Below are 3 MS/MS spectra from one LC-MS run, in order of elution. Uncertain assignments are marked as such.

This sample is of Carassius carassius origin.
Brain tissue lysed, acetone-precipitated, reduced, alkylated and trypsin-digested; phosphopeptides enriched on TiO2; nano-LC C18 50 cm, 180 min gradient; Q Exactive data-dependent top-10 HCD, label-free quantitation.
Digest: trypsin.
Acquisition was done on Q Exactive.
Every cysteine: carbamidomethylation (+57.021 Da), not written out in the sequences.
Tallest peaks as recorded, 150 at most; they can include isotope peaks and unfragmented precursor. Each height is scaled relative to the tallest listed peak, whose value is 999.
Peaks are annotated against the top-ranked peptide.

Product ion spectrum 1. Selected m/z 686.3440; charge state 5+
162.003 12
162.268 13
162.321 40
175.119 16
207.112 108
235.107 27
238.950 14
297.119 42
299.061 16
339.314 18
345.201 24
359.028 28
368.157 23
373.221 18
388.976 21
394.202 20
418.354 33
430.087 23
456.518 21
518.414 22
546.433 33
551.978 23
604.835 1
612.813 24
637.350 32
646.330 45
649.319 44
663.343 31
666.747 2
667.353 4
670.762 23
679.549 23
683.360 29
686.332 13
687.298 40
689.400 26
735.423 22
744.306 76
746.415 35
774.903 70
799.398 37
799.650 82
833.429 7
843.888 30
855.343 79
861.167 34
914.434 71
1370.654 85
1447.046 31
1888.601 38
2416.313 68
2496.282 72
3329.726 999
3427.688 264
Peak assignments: y(1) (175.119), y(6) (689.400), y(6)++ (345.201), y(7) (746.415), y(15)+++ (551.978), y(20)+++ (735.423), y(22) (2416.313), b(2) (235.107), b(8)-H3PO4 (914.434), a(2) (207.112), precursor-H3PO4^5 (666.747), precursor (3427.688)
Peptide candidates:
1) SFMERPPS(+79.97)PDRPSLPLRPQPQTSGSGEIKR	speculative
2) SFMERPPSPDRPSLPLRPQPQTS(+79.97)GSGEIKR	speculative
3) SFMERPPSPDRPSLPLRPQPQT(+79.97)SGSGEIKR	speculative

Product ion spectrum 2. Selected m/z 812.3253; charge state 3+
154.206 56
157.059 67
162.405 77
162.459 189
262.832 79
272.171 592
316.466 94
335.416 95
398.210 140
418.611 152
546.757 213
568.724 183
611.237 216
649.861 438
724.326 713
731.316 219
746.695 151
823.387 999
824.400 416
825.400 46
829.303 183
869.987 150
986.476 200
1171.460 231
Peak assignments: y(2) (272.171), y(7) (829.303), b(6) (611.237), b(7) (724.326), b(8) (823.387), b(9) (986.476), y(4)-H3PO4 (398.210), y(7)-H3PO4 (731.316), y(10)-H2O++ (568.724)
Peptide candidates:
1) TDHGAEIVYQS(+79.97)PDISMDGS(+79.97)PR	good
Precursor error: -0.4 ppm

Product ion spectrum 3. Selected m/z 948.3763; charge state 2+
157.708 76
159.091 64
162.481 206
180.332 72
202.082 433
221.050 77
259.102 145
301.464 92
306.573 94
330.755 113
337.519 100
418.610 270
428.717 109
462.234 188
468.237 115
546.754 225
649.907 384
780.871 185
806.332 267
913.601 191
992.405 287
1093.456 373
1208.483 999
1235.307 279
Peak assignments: y(3) (462.234), y(6) (806.332), y(7) (992.405), y(8) (1093.456), y(9) (1208.483), b(2) (202.082), b(3) (259.102), imm(W) (159.091)
Peptide candidates:
1) NSGADGWDTWDNDWEK	good
Precursor error: -0.7 ppm